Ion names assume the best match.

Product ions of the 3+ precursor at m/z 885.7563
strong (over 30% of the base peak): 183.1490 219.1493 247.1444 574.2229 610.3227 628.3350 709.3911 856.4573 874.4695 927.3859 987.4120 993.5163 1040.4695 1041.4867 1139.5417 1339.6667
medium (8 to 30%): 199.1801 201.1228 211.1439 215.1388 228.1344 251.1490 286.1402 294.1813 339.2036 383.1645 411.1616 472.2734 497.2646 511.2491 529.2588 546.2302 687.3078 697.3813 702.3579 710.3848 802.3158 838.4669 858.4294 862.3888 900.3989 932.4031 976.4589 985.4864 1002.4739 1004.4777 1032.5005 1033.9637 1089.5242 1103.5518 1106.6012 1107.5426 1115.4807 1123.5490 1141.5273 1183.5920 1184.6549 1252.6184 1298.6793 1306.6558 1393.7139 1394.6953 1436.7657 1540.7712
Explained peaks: y5 at 610.32 | y6 at 709.39 | y7 at 856.46 | y8 at 993.52 | y8^2+ at 497.26 | y9 at 1106.60 | y11 at 1306.66 | y12 at 1393.71 | y13 at 1540.77 | b4 at 411.16 | b5 at 574.22 | b6 at 687.31 | b9 at 987.41 | b10 at 1115.48 | b16^2+ at 900.40 | y17-NH3^2+ at 976.46 | y18-H2O^2+ at 1032.50 | a5 at 546.23 | int(LDG) at 286.14
Plausible peptides:
1. GSEHYLDGQQFSAEIHFVSYNVK, probability 0.99
Modified residues: none
Molecular formula: C120H171N31O38
Precursor mass error: +2.6 ppm
Explained intensity: 31%
Bonds covered: 12 of 22
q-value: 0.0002
Stretches of unproven order: G1-H4, D7-Q9, A13-E14, S19-K23

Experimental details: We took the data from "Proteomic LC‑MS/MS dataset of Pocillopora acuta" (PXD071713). Organism: Pocillopora acuta. Enzymatic digestion was performed using trypsin. MS/MS on Q Exactive HF, fragmentation by HCD.